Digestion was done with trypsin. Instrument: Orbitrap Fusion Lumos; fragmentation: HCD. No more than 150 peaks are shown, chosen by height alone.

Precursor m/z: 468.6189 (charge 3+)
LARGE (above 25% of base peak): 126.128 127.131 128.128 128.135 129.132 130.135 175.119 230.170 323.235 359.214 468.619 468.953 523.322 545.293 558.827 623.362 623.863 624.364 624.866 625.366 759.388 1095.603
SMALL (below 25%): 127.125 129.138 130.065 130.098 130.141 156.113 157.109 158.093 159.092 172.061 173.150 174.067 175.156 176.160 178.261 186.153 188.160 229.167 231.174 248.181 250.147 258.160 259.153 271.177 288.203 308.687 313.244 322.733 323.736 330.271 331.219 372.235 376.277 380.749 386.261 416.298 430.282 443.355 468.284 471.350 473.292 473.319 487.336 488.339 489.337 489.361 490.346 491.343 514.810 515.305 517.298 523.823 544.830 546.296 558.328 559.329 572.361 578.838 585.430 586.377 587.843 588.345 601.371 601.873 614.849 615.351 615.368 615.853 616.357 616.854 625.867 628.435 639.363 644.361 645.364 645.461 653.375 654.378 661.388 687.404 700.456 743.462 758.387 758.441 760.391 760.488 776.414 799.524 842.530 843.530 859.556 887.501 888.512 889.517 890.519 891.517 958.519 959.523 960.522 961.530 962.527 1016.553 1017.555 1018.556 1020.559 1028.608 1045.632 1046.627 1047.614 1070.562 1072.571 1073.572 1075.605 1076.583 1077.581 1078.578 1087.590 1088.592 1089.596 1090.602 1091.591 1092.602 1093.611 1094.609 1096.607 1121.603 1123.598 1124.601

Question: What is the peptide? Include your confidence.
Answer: [TMT6plex]-EWVDK[TMT6plex]LR
Estimated probability: 99%

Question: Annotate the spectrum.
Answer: reporter ion at 126.128, reporter ion at 127.125, reporter ion at 127.131, reporter ion at 128.128, reporter ion at 128.135, reporter ion at 129.132, reporter ion at 129.138, reporter ion at 130.135, reporter ion at 130.141, y1-H2O+ at 157.109, y1-NH3+ at 158.093, imm(W) at 159.092, y1+ at 175.119, intact tag at 230.170, intact tag isotope at 231.174, y2-NH3+ at 271.177, y2+ at 288.203, y3++ at 323.235, y3++ isotope at 323.736, a1+ at 331.219, b1+ at 359.214, y4-NH3++ at 372.235, y4++ at 380.749, y5++ at 430.282, internal-K[TMT6plex]L-CO at 443.355, prec+++ at 468.619, prec+++ isotope at 468.953, internal-K[TMT6plex]L at 471.350, internal-DK[TMT6plex] at 473.292, y6-NH3++ at 514.810, a2+ at 517.298, y6++ at 523.322, y6++ isotope at 523.823, b2+ at 545.293, b2+ isotope at 546.296, b5++ at 558.827, b5++ isotope at 559.329, internal-VDK[TMT6plex] at 572.361, internal-DK[TMT6plex]L at 586.377, b6++ at 615.368, y3-NH3+ at 628.435, b3+ at 644.361, b3+ isotope at 645.364, y3+ at 645.461, y4-NH3+ at 743.462, internal-WVDK[TMT6plex] at 758.441, b4+ at 759.388, b4+ isotope at 760.391, y4+ at 760.488, y5-NH3+ at 842.530, y5-NH3+ isotope at 843.530, y5+ at 859.556, y6-NH3+ at 1028.608, y6+ at 1045.632, y6+ isotope at 1046.627

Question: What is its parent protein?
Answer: Bifunctional purine biosynthesis protein ATIC (Atic, G3I1V4), residues 526 to 532.